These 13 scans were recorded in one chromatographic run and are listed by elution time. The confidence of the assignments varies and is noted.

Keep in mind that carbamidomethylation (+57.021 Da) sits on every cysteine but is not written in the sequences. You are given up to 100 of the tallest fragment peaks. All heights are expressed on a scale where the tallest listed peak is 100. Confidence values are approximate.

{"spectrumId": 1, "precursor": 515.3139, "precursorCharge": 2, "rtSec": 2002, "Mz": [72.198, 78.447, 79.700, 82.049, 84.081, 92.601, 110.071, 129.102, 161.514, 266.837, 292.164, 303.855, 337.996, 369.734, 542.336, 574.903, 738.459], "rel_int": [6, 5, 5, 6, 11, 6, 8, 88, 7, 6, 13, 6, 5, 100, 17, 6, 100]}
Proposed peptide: no peptide assigned

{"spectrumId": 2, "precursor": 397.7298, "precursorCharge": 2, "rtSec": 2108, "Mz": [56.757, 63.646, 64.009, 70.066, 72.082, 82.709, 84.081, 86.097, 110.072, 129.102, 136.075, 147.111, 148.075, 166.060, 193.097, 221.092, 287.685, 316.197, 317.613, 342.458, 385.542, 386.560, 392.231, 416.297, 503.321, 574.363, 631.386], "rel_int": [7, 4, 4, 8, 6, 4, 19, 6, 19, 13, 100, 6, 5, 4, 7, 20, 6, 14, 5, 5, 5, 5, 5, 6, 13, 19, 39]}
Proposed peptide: YGASLRK
Confidence: strong
Modified residues: none; Cleavages seen: 5 of 6
Annotated peaks:
- 84.081: imm K-NH3
- 86.097: imm L/I
- 129.102: y1-H2O
- 136.075: imm Y
- 147.111: y1
- 193.097: a2
- 221.092: b2
- 287.685: y5^2
- 316.197: y6^2
- 416.297: y3
- 503.321: y4
- 574.363: y5
- 631.386: y6

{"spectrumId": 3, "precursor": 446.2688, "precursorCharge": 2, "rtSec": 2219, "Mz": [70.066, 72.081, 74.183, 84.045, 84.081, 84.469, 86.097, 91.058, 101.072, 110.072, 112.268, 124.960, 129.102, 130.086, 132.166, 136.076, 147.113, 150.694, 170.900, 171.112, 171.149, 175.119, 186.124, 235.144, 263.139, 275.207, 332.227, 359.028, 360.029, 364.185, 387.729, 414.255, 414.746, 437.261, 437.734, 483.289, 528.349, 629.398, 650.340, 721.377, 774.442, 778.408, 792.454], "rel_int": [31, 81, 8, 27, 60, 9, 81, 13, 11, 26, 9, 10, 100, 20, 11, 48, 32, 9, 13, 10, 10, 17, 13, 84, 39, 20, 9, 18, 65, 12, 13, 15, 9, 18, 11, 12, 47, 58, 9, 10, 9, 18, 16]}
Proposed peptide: VYTPVGKK
Confidence: strong
Modified residues: none; Cleavages seen: 6 of 7
Annotated peaks:
- 70.066: imm P
- 72.081: imm V
- 84.081: imm K-NH3
- 129.102: y1-H2O
- 130.086: y1-NH3
- 136.076: imm Y
- 147.113: y1
- 186.124: int(GK)
- 235.144: a2
- 263.139: b2
- 275.207: y2
- 332.227: y3
- 364.185: b3
- 387.729: y7-H2O^2
- 437.261: precursor-H2O^2
- 528.349: y5
- 629.398: y6
- 774.442: y7-H2O
- 792.454: y7

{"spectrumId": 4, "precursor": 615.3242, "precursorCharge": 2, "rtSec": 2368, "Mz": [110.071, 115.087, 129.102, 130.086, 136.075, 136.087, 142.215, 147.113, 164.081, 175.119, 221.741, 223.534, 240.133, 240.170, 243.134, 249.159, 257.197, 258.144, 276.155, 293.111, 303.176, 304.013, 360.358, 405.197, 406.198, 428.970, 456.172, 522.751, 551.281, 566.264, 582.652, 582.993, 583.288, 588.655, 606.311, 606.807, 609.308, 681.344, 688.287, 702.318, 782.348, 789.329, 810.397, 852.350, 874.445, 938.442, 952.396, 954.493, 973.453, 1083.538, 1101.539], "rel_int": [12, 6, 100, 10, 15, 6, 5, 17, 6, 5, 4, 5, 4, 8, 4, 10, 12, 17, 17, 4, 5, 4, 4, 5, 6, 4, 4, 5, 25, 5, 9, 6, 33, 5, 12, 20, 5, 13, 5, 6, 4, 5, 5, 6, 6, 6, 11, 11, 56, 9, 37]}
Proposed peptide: KKLYEYEEK
Confidence: moderate
Annotated peaks:
- 129.102: y1-H2O
- 130.086: y1-NH3
- 136.075: imm Y
- 147.113: y1
- 240.170: b2-NH3
- 257.197: b2
- 258.144: y2-H2O
- 276.155: y2
- 293.111: int(YE)
- 405.197: y3
- 406.198: int(LYE)
- 551.281: y8^2
- 606.807: precursor-NH3^2
- 954.493: b7
- 973.453: y7
- 1083.538: b8
- 1101.539: y8

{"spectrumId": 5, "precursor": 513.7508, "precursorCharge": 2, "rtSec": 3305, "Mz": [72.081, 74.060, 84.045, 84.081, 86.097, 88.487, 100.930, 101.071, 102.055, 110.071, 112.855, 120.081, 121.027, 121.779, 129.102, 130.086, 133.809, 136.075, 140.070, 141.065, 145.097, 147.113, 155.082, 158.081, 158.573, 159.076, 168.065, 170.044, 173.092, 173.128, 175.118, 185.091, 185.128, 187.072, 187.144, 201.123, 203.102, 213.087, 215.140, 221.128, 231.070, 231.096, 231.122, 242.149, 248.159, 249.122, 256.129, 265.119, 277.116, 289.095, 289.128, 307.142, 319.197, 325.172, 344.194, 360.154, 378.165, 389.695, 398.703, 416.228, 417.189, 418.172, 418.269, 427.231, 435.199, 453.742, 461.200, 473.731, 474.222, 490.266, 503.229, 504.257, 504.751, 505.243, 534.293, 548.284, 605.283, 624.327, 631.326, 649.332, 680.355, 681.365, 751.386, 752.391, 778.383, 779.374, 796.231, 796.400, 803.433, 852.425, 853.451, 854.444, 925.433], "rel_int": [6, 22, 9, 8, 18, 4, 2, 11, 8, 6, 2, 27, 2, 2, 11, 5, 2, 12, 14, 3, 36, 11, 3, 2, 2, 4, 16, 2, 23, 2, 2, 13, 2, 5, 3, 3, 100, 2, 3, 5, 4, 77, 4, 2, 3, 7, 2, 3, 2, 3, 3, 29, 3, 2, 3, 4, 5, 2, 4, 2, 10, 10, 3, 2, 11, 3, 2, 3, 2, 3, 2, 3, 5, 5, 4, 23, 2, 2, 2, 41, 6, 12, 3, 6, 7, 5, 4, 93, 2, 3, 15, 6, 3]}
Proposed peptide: TEFINM(+15.99)QK
Confidence: moderate
Annotated peaks:
- 74.060: a1
- 84.045: imm E-H2O
- 84.081: imm K-NH3
- 86.097: imm L/I
- 101.071: imm Q
- 102.055: imm E
- 120.081: imm F
- 129.102: y1-H2O
- 130.086: y1-NH3
- 147.113: y1
- 203.102: a2
- 213.087: b2-H2O
- 231.096: b2
- 249.122: int(EF-CO)
- 277.116: int(EF)
- 325.172: y5^2
- 360.154: b3-H2O
- 378.165: b3
- 398.703: y6^2
- 503.229: int(INM(+15.99)Q)
- 649.332: y5
- 779.374: y6-NH3
- 796.400: y6
- 925.433: y7

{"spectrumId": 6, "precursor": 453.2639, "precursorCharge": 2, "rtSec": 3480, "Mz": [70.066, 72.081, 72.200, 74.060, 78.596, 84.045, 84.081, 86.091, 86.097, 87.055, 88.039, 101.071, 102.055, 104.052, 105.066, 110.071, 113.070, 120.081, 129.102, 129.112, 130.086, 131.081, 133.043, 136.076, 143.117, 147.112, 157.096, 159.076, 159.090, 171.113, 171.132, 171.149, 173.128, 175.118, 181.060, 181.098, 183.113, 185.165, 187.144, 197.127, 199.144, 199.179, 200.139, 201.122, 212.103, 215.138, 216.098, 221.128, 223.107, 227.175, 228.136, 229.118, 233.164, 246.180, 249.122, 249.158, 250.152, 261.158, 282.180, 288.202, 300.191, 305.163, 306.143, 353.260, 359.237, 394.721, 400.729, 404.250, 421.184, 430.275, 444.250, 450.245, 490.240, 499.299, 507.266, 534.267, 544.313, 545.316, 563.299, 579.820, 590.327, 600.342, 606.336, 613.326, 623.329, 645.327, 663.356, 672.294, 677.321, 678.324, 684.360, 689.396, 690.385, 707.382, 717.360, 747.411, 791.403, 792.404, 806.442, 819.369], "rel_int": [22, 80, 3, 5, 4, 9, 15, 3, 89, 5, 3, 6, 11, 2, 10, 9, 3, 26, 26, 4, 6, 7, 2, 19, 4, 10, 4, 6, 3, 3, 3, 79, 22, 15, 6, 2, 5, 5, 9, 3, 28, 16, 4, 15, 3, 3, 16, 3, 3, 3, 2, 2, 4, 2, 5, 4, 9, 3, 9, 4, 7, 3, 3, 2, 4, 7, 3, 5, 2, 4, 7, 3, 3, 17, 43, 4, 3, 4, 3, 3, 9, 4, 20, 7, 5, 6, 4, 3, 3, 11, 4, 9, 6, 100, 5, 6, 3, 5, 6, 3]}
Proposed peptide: VVTVGQFR
Confidence: strong
Modified residues: none; Cleavages seen: 5 of 7
Annotated peaks:
- 72.081: imm V
- 74.060: imm T
- 84.045: imm Q-NH3
- 101.071: imm Q
- 120.081: imm F
- 129.102: int(VG-CO)
- 129.112: imm R
- 157.096: int(VG)
- 171.149: a2
- 173.128: int(VT-CO)
- 175.118: y1
- 183.113: int(VT-H2O)
- 199.144: b2
- 201.122: int(VT)
- 282.180: b3-H2O
- 300.191: b3
- 305.163: y2-NH3
- 394.721: y7-H2O^2
- 450.245: y3
- 490.240: y4-NH3
- 507.266: y4
- 606.336: y5
- 707.382: y6

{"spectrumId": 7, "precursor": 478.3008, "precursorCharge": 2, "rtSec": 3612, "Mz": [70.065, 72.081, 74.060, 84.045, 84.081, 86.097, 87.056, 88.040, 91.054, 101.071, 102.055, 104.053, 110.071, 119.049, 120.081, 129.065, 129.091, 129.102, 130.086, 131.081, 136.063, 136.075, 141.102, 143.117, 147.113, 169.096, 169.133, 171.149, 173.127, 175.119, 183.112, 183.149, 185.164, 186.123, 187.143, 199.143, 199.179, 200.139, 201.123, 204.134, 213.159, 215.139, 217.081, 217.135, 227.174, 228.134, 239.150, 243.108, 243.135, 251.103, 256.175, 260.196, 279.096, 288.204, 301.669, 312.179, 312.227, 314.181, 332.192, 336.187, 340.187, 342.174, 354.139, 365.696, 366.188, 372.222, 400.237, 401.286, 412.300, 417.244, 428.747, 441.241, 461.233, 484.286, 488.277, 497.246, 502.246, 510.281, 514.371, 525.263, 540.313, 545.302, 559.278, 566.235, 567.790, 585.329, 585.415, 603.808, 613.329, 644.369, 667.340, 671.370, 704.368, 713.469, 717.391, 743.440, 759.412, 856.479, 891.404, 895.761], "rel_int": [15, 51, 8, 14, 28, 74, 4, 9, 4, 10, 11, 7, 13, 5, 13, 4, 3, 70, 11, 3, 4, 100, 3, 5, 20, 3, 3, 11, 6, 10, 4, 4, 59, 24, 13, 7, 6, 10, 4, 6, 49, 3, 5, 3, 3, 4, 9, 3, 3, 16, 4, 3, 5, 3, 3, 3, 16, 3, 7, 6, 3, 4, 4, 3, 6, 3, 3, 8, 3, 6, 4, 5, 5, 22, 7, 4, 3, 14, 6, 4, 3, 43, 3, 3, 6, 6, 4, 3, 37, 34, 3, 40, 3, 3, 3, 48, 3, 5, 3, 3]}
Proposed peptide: LVVVGAGGVGK
Confidence: strong
Modified residues: none; Cleavages seen: 7 of 10
Annotated peaks:
- 72.081: imm V
- 84.081: imm K-NH3
- 86.097: imm L/I
- 129.102: y1-H2O
- 130.086: y1-NH3
- 147.113: y1
- 185.164: a2
- 186.123: y2-H2O
- 204.134: y2
- 213.159: b2
- 228.134: int(VGA)
- 243.108: int(GAGG)
- 312.227: b3
- 372.222: y9^2
- 417.244: y5
- 488.277: y6
- 545.302: y7
- 644.369: y8
- 743.440: y9

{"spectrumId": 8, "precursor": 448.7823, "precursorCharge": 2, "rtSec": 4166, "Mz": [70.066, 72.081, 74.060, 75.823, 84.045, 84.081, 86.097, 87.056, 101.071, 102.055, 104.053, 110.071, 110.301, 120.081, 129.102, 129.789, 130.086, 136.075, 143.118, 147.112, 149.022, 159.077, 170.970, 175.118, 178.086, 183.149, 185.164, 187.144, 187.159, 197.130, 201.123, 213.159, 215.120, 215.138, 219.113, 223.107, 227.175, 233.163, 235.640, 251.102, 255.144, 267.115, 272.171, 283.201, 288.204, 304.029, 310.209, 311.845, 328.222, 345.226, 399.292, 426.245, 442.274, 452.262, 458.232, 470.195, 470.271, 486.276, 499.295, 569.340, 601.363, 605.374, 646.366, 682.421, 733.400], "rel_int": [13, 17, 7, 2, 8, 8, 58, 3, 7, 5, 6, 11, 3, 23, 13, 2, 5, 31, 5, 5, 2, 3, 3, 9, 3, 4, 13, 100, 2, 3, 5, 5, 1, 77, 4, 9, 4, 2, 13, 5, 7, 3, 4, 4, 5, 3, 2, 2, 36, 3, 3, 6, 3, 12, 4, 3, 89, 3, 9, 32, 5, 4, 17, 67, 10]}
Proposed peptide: TLLVPTPR
Confidence: moderate
Annotated peaks:
- 70.066: imm P
- 72.081: imm V
- 74.060: a1
- 86.097: imm L/I
- 175.118: y1
- 185.164: int(LV-CO)
- 187.144: a2
- 197.130: b2-H2O
- 213.159: int(LV)
- 215.138: b2
- 227.175: int(LL)
- 235.640: y4^2
- 255.144: y2-NH3
- 272.171: y2
- 310.209: b3-H2O
- 328.222: b3
- 452.262: y4-H2O
- 470.271: y4
- 569.340: y5
- 682.421: y6

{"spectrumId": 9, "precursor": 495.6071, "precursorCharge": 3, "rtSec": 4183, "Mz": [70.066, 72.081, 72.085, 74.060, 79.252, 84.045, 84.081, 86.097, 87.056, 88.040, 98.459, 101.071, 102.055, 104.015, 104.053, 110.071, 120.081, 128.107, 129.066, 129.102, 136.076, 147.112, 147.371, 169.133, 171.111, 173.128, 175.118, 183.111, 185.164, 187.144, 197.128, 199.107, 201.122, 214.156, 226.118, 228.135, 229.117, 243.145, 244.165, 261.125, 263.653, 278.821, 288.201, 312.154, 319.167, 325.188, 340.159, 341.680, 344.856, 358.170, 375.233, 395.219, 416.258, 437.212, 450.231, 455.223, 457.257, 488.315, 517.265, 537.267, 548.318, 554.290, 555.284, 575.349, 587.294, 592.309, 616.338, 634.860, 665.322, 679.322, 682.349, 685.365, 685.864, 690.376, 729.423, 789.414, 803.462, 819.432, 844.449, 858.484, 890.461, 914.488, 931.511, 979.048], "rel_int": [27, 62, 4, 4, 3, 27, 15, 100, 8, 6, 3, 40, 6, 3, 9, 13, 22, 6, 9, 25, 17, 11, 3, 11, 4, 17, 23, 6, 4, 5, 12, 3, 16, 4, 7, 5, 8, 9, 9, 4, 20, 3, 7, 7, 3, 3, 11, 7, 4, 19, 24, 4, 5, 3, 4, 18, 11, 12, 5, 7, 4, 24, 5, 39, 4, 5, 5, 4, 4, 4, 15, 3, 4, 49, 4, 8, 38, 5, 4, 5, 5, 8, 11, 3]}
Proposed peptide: NKDPVQVDTLSIR
Confidence: very strong
Modified residues: none; Cleavages seen: 9 of 12
Annotated peaks:
- 70.066: imm P
- 72.081: imm V
- 74.060: imm T
- 84.045: imm Q-NH3
- 84.081: imm K-NH3
- 86.097: imm L/I
- 87.056: a1
- 88.040: imm D
- 101.071: imm Q
- 169.133: int(PV-CO)
- 173.128: int(LS-CO)
- 175.118: y1
- 183.111: int(LS-H2O)
- 197.128: int(PV)
- 201.122: int(LS)
- 226.118: b2-NH3
- 228.135: int(VQ)
- 243.145: b2
- 288.201: y2
- 312.154: int(DPV)
- 325.188: int(PVQ)
- 340.159: b3-H2O
- 341.680: b6^2
- 358.170: b3
- 375.233: y3
- 437.212: b4-H2O
- 455.223: b4
- 457.257: y8-H2O^2
- 488.315: y4
- 537.267: b5-NH3
- 554.290: b5
- 665.322: b6-NH3
- 682.349: b6
- 803.462: y7
- 914.488: y8-NH3
- 931.511: y8

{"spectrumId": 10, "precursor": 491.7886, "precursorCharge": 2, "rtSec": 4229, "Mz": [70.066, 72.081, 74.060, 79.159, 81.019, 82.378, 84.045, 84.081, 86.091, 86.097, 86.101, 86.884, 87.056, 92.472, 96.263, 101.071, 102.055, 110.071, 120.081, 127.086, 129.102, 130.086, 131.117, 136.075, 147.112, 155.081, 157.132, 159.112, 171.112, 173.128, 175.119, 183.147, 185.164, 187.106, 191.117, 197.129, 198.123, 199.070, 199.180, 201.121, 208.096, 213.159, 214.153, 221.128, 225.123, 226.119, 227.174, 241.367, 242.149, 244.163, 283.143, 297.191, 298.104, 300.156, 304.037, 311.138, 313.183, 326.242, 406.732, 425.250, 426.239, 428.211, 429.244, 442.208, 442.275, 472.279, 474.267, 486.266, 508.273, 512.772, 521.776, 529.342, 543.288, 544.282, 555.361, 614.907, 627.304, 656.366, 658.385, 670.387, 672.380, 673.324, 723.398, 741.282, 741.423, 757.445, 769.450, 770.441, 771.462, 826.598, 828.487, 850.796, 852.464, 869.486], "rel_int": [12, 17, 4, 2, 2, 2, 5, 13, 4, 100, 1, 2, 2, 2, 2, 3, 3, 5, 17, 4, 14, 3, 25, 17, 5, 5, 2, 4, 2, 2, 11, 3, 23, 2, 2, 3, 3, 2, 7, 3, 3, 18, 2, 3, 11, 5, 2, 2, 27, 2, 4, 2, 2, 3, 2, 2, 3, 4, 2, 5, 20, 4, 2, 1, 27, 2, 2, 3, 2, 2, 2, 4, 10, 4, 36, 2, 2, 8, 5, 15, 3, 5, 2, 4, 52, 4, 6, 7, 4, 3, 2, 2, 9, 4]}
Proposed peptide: LQADIPGIR
Confidence: strong
Modified residues: none; Cleavages seen: 6 of 8
Annotated peaks:
- 70.066: imm P
- 84.045: imm Q-NH3
- 86.097: imm L/I
- 101.071: imm Q
- 127.086: int(PG-CO)
- 155.081: int(PG)
- 171.112: int(GI)
- 175.119: y1
- 214.153: a2
- 225.123: b2-NH3
- 242.149: b2
- 300.156: int(ADI)
- 313.183: b3
- 425.250: y4-NH3
- 426.239: y8-H2O^2
- 428.211: b4
- 442.275: y4
- 555.361: y5
- 670.387: y6
- 741.423: y7
- 852.464: y8-NH3
- 869.486: y8

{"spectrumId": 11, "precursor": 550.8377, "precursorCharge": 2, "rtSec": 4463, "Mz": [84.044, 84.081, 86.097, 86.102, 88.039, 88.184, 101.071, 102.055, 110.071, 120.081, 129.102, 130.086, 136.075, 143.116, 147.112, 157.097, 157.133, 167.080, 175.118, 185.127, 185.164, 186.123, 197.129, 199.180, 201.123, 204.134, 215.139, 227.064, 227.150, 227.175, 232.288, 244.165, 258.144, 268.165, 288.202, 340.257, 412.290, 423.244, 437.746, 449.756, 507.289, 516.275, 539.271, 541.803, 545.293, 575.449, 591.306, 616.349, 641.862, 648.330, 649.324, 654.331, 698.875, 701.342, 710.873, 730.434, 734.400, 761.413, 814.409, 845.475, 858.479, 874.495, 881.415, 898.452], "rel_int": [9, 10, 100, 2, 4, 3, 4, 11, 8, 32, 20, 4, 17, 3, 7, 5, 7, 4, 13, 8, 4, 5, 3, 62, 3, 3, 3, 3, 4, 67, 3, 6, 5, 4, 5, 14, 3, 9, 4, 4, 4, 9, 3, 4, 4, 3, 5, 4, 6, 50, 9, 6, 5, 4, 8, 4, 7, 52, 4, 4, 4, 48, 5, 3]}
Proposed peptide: LLIIGNSSVGK
Confidence: very weak
Alternatives: LLLIGNSSVGK (very weak); ILIIGNSSVGK (very weak)
These differ only by I and L, which have the same mass.
Annotated peaks under the best match:
- 84.081: imm K-NH3
- 86.097: imm L/I
- 129.102: y1-H2O
- 130.086: y1-NH3
- 147.112: y1
- 157.097: int(VG)
- 186.123: y2-H2O
- 199.180: a2
- 204.134: y2
- 227.175: b2
- 340.257: b3
- 437.746: y9^2
- 591.306: y6
- 648.330: y7
- 761.413: y8
- 874.495: y9

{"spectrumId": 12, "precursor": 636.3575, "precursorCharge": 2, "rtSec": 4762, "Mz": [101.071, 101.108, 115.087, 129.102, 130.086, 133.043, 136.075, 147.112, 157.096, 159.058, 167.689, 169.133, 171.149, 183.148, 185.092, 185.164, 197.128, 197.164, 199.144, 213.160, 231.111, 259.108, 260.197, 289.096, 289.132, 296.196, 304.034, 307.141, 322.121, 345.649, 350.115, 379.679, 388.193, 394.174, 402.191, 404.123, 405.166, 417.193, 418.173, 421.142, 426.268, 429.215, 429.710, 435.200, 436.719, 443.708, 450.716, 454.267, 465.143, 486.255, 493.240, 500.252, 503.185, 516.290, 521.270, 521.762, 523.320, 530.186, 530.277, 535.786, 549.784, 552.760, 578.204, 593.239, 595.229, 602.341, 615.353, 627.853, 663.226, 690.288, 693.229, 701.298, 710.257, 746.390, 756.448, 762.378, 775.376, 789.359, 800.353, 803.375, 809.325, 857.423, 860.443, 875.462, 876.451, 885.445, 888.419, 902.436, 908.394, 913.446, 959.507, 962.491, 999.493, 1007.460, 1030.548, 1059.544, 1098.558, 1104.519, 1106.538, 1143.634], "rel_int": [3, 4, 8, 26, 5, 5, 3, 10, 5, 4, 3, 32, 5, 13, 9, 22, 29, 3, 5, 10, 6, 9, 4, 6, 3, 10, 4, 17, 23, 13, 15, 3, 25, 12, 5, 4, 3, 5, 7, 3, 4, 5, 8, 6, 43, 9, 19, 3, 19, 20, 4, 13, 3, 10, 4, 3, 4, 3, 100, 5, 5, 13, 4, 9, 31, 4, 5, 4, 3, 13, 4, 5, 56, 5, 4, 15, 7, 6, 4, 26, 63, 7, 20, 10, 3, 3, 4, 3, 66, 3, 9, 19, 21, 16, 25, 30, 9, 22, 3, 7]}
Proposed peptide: VLPSICNEVLK
Confidence: strong
Modified residues: only the fixed ones; Cleavages seen: 8 of 10
Annotated peaks:
- 101.108: imm K
- 129.102: y1-H2O
- 130.086: y1-NH3
- 133.043: imm C(cam)
- 147.112: y1
- 185.164: a2
- 213.160: b2
- 260.197: y2
- 521.270: y9-H2O^2
- 521.762: y9-NH3^2
- 530.277: y9^2
- 602.341: y5
- 762.378: y6
- 875.462: y7
- 885.445: a8
- 913.446: b8
- 962.491: y8
- 1059.544: y9

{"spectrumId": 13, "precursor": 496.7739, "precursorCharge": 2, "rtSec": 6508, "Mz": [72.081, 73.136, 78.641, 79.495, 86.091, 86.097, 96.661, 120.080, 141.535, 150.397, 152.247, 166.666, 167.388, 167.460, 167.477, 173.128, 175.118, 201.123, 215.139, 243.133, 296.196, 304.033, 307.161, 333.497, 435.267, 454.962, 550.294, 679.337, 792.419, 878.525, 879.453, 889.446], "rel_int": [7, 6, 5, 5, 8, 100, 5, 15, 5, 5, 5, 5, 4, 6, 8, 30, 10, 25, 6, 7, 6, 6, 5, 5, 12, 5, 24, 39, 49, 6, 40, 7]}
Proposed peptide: LSLEDLFR
Confidence: strong
Modified residues: none; Cleavages seen: 6 of 7
Annotated peaks:
- 86.097: imm L/I
- 120.080: imm F
- 173.128: a2
- 175.118: y1
- 201.123: b2
- 215.139: int(LE-CO)
- 243.133: int(LE)
- 296.196: b3-H2O
- 435.267: y3
- 550.294: y4
- 679.337: y5
- 792.419: y6
- 879.453: y7

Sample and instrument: Cleaved with trypsin. Note that the data were acquired on Q Exactive HF with HCD fragmentation.